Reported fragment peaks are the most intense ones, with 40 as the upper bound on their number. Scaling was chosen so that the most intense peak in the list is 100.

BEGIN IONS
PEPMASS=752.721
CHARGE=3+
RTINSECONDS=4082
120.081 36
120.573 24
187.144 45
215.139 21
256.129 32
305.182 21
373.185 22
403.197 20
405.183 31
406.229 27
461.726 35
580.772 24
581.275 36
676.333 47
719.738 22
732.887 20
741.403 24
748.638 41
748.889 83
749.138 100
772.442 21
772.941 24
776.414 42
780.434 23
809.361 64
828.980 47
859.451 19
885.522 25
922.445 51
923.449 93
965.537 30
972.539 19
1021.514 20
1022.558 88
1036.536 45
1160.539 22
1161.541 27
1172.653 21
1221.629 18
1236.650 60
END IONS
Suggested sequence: (+27.99)-GLGFLQEIPIPSNWPVDAM(+15.99)K (long shot)
Precursor neutral mass: 2255.141 Da
Explained peaks: imm(F) 120.081 | b3 256.129 | b4 403.197 | y10++ 580.772 | y6 676.333 | y10 1160.539 | y10 isotope 1161.541

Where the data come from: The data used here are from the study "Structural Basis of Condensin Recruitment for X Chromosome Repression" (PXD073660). The sample was prepared from Caenorhabditis elegans. Conditions of this sample: treatment: BS3 cross-linking; dose: 0.5 mM BS3; extract: in-gel trypsin digest of cross-linked bands. Digest: trypsin. What were the spectra measured on? Orbitrap Ascend.